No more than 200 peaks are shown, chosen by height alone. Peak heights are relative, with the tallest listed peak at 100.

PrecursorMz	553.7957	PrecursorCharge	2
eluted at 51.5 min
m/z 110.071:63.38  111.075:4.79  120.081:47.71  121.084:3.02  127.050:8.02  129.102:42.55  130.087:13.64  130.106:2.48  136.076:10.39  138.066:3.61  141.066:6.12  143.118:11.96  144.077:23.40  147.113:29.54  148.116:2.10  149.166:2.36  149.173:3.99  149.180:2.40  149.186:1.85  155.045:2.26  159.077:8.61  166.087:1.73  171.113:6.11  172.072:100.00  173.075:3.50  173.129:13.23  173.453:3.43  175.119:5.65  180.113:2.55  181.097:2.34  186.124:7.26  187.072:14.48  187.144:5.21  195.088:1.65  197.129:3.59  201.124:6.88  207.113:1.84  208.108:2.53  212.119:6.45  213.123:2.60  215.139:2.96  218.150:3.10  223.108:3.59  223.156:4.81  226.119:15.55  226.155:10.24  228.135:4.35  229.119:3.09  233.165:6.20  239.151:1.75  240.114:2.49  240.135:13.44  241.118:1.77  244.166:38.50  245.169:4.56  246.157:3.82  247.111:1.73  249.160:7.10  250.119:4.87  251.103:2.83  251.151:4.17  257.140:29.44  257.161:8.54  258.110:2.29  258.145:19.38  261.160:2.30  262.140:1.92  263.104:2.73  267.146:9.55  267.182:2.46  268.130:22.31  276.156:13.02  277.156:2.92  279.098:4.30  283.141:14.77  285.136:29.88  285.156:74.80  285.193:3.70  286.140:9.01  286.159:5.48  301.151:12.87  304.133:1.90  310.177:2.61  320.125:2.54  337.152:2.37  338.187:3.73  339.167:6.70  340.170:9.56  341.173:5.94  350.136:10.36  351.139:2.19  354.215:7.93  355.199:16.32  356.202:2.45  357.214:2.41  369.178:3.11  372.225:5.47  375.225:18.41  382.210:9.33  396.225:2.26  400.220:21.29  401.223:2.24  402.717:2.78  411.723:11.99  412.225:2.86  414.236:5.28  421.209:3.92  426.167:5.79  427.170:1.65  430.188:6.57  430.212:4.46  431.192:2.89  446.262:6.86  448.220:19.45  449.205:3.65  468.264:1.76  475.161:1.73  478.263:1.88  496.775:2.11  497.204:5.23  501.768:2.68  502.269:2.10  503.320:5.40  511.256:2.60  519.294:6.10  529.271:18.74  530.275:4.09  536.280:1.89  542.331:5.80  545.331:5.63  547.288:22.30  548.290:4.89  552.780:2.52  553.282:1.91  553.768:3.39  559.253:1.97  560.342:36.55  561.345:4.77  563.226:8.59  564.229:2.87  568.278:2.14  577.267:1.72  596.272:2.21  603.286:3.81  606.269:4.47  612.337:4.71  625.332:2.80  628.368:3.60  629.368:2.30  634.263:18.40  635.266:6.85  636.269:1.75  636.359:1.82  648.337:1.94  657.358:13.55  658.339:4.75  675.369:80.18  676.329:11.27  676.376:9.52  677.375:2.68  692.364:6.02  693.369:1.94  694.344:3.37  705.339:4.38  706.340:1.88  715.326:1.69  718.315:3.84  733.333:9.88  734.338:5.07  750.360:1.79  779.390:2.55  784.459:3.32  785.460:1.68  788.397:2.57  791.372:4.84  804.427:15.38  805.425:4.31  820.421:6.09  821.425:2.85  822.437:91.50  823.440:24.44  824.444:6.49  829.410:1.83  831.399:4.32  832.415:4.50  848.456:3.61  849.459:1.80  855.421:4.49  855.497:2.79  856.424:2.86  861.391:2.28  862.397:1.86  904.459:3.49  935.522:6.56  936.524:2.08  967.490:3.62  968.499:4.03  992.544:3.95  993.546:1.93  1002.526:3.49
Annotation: 120.081 (Imm-F) | 121.084 (Imm-F M+1) | 129.102 (y1-H2O) | 130.087 (y1-NH3) | 130.106 (y1-H2O M+1) | 143.118 (int GL-CO) | 144.077 (a2) | 147.113 (y1) | 148.116 (y1 M+1) | 155.045 (b2-NH3) | 171.113 (int GL) | 172.072 (b2) | 173.075 (b2 M+1) | 186.124 (int GK) | 201.124 (int VE-CO) | 229.119 (int VE) | 233.165 (int LF-CO) | 257.161 (a3) | 258.145 (y2-H2O) | 261.160 (int LF) | 263.104 (int FN(deam)) | 267.146 (b3-H2O) | 268.130 (b3-NH3) | 276.156 (y2) | 277.156 (y2 M+1) | 285.156 (b3) | 285.193 (int GKV) | 286.159 (b3 M+1) | 301.151 (int N(deam)GK) | 320.125 (int FN(deam)G) | 338.187 (y6 2+) | 357.214 (y3-H2O) | 375.225 (y3) | 400.220 (int N(deam)GKV) | 401.223 (int N(deam)GKV M+1) | 402.717 (y7-H2O 2+) | 411.723 (y7 2+) | 412.225 (y7 2+ M+1) | 414.236 (int GKVE) | 448.220 (int FN(deam)GK) | 468.264 (y8 2+) | 496.775 (y9 2+) | 503.320 (y4) | 542.331 (y5-H2O) | 560.342 (y5) | 561.345 (y5 M+1) | 657.358 (y6-H2O) | 658.339 (y6-NH3) | 675.369 (y6) | 676.376 (y6 M+1) | 677.375 (y6 M+2) | 804.427 (y7-H2O) | 805.425 (y7-H2O M+1) | 822.437 (y7) | 823.440 (y7 M+1) | 824.444 (y7 M+2) | 935.522 (y8) | 936.524 (y8 M+1) | 992.544 (y9) | 993.546 (y9 M+1)
Best candidate: NGLFN(deam)GKVEK
Confidence in the match: very strong
Formula: C49H79N13O16 | Calculated monoisotopic mass: 1105.5768 Da | Precursor mass error: +0.1 ppm | Explained intensity: 53% | Source protein: MORN repeat protein (HMPREF0397_1393, D5RDV8) | Location: 227-236 | Species: Fusobacterium nucleatum | Stretches of unproven order: none

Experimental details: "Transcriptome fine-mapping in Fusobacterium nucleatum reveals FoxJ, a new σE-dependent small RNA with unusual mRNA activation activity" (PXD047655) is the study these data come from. The origin of the sample is Fusobacterium nucleatum subsp. nucleatum ATCC 23726. Proteins were subjected to digestion with trypsin. How were the spectra acquired? On Orbitrap Fusion, using HCD.